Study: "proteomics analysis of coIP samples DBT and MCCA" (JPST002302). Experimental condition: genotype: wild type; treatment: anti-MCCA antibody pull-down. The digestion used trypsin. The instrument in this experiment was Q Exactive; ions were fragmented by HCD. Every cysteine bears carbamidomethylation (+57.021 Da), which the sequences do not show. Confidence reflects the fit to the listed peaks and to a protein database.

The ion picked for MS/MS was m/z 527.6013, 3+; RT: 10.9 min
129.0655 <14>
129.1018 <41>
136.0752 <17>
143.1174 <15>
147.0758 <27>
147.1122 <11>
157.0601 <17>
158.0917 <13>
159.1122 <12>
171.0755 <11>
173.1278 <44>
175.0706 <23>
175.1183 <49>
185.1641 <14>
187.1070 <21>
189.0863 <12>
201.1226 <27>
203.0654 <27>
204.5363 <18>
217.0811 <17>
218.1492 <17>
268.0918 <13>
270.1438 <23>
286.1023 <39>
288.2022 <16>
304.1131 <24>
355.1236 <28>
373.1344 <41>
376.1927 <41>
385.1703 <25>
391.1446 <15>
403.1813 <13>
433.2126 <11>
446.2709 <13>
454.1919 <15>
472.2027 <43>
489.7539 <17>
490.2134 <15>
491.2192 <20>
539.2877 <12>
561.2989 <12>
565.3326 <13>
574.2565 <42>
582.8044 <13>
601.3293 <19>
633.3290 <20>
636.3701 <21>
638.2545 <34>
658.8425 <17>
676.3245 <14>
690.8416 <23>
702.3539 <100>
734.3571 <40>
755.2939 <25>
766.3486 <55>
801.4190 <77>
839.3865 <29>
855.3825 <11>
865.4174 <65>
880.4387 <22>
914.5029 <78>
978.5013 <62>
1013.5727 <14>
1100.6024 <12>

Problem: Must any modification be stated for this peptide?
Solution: Yes. Reportable: oxidation on M10.

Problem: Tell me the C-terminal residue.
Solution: That is arginine (R).

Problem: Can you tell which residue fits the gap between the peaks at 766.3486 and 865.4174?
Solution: Observed 99.0688, residue mass 99.0684, matched to valine (V).

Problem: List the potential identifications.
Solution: ISDTSVIVKM(+15.99)DNSR 99%

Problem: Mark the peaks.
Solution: 158.0917 y1-NH3 | 173.1278 a2 | 175.1183 y1 | 201.1226 b2 | 286.1023 int SDT-H2O | 304.1131 int SDT | 376.1927 y3 | 391.1446 int SDTS | 403.1813 int DTSV | 433.2126 y7^2+ | 489.7539 y8^2+ | 491.2192 y4 | 539.2877 y9^2+ | 574.2565 y5-CH4SO | 582.8044 y10^2+ | 601.3293 y11-CH4SO^2+ | 633.3290 y11^2+ | 638.2545 y5 | 658.8425 y12-CH4SO^2+ | 690.8416 y12^2+ | 702.3539 y6-CH4SO | 734.3571 y13^2+ | 766.3486 y6 | 801.4190 y7-CH4SO | 865.4174 y7 | 914.5029 y8-CH4SO | 978.5013 y8 | 1013.5727 y9-CH4SO | 1100.6024 y10-CH4SO

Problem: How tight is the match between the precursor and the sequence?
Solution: The calculated m/z equals 527.6031; accordingly, the error equals -3.5 ppm.

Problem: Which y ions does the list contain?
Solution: y1, y3, y4, y5, y6, y7, y8, y9, y10, y11, y12 and y13.

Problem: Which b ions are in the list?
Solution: b2.